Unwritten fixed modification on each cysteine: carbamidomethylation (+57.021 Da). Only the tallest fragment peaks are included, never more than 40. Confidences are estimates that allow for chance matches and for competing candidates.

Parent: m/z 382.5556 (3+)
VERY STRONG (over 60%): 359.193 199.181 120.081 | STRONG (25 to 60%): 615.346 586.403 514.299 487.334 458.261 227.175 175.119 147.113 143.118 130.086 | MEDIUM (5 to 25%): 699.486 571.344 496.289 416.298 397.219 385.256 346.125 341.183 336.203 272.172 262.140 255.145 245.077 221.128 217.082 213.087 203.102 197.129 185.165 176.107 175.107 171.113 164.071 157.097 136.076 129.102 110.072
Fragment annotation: 586.403 y5; 175.119 y1; 487.334 y4; 699.486 y6; 416.298 y3; 175.107 a2; 203.102 b2
Top hit: TTDEIVALKR
P(correct): 0.99
Mass error: -0.2 ppm; Intensity explained: 15%; Precursor neutral mass: 1144.645 Da; Residues whose order the peaks leave open: D3-E4, L8-K9

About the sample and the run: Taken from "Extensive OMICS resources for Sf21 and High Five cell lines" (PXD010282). The study covers Spodoptera frugiperda and Trichoplusia ni. Conditions of this sample: strain: Sf21; material: cells; extract: tryptic peptides, high pH reversed-phase prefractionated; method: MaxQuant Andromeda peak list, HCD FTMS. The peptides come from proteins digested with trypsin. Charge deconvolution was applied to those fragments whose charge was readable.